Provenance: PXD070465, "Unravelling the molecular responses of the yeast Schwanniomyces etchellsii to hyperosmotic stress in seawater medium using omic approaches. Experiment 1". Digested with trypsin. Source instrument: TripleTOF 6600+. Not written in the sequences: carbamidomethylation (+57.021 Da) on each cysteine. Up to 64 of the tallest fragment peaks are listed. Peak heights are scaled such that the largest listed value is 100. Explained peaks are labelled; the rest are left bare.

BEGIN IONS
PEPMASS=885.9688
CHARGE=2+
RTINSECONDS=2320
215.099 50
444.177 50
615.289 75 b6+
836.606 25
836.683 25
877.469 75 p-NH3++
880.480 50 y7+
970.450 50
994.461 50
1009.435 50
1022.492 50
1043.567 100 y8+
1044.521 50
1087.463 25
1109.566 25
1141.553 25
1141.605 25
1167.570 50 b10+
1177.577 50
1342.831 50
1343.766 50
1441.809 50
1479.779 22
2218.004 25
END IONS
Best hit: EAALETLYEFITSKR - highly likely, 90%
PTMs: none
Chemical formula: C80H127N19O26
Theoretical neutral mass: 1769.9200 Da
Share of listed intensity explained: 32%
Backbone bonds with an ion: 4 of 14
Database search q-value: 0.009